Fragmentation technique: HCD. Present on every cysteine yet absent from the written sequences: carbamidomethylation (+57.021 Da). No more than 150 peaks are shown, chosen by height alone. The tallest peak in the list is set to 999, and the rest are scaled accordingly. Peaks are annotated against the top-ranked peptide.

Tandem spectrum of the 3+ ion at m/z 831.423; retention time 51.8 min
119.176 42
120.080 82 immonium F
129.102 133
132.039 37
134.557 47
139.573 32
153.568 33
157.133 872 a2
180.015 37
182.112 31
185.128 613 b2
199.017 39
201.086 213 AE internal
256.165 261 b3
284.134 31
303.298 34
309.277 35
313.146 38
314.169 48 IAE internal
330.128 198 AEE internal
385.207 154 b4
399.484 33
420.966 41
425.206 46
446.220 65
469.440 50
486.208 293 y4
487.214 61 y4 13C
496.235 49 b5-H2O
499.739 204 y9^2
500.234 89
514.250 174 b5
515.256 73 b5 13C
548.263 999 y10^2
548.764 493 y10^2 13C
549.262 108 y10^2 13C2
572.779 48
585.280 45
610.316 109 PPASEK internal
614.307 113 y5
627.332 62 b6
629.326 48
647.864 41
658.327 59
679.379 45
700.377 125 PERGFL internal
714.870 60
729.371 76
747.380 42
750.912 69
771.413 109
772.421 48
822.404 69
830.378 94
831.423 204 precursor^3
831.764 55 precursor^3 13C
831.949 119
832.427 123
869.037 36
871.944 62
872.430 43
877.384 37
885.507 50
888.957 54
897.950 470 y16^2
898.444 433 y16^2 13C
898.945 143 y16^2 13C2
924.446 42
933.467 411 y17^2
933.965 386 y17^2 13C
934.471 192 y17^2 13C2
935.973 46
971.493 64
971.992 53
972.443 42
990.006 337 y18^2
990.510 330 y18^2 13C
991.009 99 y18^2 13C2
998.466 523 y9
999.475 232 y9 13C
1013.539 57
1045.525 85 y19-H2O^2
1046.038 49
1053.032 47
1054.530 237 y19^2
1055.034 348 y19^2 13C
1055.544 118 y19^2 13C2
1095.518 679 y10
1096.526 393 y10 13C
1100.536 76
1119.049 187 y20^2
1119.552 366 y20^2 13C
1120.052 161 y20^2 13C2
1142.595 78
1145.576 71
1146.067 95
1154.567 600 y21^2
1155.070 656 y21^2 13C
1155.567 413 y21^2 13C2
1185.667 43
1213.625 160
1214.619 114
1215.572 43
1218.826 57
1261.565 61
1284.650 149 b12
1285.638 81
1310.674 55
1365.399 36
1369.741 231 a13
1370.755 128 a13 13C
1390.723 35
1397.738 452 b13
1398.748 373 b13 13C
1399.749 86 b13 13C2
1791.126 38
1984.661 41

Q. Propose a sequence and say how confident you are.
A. AIAEELAPERGFLPPASEKHGSW
P(correct): 99%